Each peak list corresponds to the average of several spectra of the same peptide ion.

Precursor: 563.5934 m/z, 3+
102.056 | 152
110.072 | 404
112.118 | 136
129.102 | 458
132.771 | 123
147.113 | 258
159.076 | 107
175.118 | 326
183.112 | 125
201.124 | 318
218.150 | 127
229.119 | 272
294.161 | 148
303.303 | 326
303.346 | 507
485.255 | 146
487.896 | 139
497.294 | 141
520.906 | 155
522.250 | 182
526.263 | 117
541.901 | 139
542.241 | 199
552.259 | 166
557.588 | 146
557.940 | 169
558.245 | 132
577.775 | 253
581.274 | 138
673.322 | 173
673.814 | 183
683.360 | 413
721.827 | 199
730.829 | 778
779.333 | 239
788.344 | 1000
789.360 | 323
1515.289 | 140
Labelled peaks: [(147.113, "y1+"), (497.294, "y4+"), (683.360, "y6+"), (522.250, "y9++"), (673.322, "y12++"), (730.829, "y13++"), (788.344, "y14++"), (229.119, "b2+"), (129.102, "y1-H2O+"), (577.775, "y10-NH3++"), (721.827, "y13-H2O++"), (779.333, "y14-H2O++"), (201.124, "a2+"), (557.588, "parent-H2O+++"), (102.056, "immonium E"), (110.072, "immonium H"), (673.814, "y12++ 13C")]
Peptide call: IDDSSQSC[Carbamidomethyl]IGEHGRK
Conf.: firm
Close rivals: none in contention
Elemental formula: C66H109N23O27S | Monoisotopic mass: 1687.7584 Da | Share of listed intensity explained: 59% | Bonds covered: 7 of 14 | Order not shown by the fragments: S4-Q6, S7-I9, G10-E11, H12-R14

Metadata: Sample source (organism): Escherichia coli. The method of fragmentation was HCD.